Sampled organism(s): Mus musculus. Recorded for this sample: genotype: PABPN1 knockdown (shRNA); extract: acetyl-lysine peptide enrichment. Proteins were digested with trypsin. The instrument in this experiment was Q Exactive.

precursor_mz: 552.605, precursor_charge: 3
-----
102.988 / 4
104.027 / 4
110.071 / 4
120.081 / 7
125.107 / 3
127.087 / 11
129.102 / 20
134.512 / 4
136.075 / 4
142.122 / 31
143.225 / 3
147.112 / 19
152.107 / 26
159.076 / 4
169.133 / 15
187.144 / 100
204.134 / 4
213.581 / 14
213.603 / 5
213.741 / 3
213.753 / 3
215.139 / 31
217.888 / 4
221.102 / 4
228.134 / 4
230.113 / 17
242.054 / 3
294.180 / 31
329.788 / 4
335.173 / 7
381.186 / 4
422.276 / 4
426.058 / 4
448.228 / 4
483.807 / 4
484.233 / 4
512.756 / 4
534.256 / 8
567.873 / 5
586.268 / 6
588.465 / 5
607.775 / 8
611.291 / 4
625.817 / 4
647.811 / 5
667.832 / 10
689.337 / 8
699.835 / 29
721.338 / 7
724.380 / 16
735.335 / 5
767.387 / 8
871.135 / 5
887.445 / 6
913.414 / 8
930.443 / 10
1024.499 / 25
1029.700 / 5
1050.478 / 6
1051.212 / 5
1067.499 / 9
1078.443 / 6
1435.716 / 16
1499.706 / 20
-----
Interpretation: LTGAVM(ox)HYGNMK(carb)FK (30%); something unlisted (70%)
Precursor neutral mass: 1654.793 Da
Ions assigned:
147.112: y1
294.180: y2
767.387: y6
930.443: y7
1067.499: y8
534.256: y8++
607.775: y9++
721.338: y12++
215.139: b2
129.102: y1-H2O
913.414: y7-NH3
1050.478: y8-NH3
689.337: y12-CH4SO++
187.144: a2
228.134: internal GAV
230.113: internal TGA
110.071: imm(H)
120.081: imm(F)
136.075: imm(Y)